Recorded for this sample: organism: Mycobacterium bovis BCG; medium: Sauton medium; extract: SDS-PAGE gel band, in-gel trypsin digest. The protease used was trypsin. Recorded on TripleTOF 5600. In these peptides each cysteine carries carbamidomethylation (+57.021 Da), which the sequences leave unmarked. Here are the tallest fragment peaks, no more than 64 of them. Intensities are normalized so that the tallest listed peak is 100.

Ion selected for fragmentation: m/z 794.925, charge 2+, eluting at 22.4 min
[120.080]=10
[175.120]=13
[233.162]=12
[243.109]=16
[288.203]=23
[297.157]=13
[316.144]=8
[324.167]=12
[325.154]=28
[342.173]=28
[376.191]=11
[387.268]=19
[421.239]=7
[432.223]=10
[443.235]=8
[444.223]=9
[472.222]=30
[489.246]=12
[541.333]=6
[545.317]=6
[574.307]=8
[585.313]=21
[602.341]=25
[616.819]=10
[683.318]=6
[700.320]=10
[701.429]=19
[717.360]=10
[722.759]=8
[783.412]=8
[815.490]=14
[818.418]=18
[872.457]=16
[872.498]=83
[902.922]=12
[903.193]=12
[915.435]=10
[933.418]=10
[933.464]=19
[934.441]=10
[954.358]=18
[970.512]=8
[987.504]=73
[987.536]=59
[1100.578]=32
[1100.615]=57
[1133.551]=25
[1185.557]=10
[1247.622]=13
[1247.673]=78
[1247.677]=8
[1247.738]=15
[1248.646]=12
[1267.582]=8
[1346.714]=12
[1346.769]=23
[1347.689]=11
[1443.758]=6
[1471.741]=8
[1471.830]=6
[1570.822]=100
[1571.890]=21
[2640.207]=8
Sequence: QNVFLDGNSNLVLR (confident)
Mods: none
Chemical formula: C69H113N21O22
Monoisotopic mass: 1587.8369 Da
Matched intensity: 50%
Bond coverage: 9 of 13
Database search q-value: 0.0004
Residues the ladder does not order: Q1-N2, G7-N8, S9-L11
Peak identities: 120.080: imm F | 175.120: y1 | 243.109: b2 | 288.203: y2 | 324.167: b3-H2O | 325.154: b3-NH3 | 342.173: b3 | 376.191: int(FLD) | 387.268: y3 | 472.222: b4-NH3 | 489.246: b4 | 585.313: b5-NH3 | 602.341: b5 | 700.320: b6-NH3 | 701.429: y6 | 717.360: b6 | 872.498: y8 | 970.512: y9-NH3 | 987.536: y9 | 1100.615: y10 | 1185.557: b11-NH3 | 1247.673: y11 | 1346.769: y12 | 1443.758: y13-NH3